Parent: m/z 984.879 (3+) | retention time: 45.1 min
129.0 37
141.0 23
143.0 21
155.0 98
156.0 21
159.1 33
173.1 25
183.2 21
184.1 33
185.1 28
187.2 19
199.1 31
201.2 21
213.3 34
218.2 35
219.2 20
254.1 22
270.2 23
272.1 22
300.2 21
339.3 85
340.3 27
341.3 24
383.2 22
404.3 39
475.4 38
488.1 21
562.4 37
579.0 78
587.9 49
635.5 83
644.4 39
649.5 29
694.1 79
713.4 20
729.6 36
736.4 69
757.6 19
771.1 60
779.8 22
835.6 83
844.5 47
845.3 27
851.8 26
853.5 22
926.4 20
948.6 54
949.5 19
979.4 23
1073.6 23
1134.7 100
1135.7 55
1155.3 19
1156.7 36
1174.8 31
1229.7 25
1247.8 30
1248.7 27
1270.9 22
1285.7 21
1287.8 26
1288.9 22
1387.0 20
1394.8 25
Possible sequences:
  KLPM(ox)IDFIVTLVATFLWLVSSSAWAK, 99%
Monoisotopic mass: 2951.6235 Da
Share of listed intensity explained: 58%
Cleavages seen: 19 of 25
Residues whose order the peaks leave open: K1-P3, M4-I5, D6-I8, A25-K26
Fragment assignments: 218.2 (y_2) | 404.3 (y_3) | 475.4 (y_4) | 562.4 (y_5) | 649.5 (y_6) | 736.4 (y_7) | 835.6 (y_8) | 948.6 (y_9) | 1134.7 (y_10) | 1247.8 (y_11) | 1394.8 (y_12) | 339.3 (b_3) | 300.2 (b_5²⁺) | 488.1 (b_8²⁺) | 1073.6 (b_9) | 1174.8 (b_10) | 587.9 (b_10²⁺) | 1287.8 (b_11) | 644.4 (b_11²⁺) | 694.1 (b_12²⁺) | 729.6 (b_13²⁺) | 853.5 (b_15²⁺) | 201.2 (y_2-NH3) | 1229.7 (y_11-H2O) | 1156.7 (b_10-H2O) | 771.1 (b_14-H2O²⁺) | 844.5 (b_7-NH3 or b_15-H2O²⁺) | 159.1 (W immonium) | 949.5 (y_9 iso1) | 1135.7 (y_10 iso1) | 1248.7 (y_11 iso1) | 1288.9 (b_11 iso1)

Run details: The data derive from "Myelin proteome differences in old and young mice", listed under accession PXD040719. Sample: Mus musculus. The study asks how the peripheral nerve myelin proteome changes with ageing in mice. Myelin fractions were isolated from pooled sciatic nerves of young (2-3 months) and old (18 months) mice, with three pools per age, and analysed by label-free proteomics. Recorded for this sample: strain: C57BL/6J; material: sciatic nerve myelin fraction (pooled nerves); extract: myelin isolated by sucrose gradient ultracentrifugation. The peptides come from proteins digested with trypsin. For these measurements the instrument was Orbitrap Fusion Lumos and fragmentation was done by HCD. The fragment scans are low resolution (about ±0.5 m/z).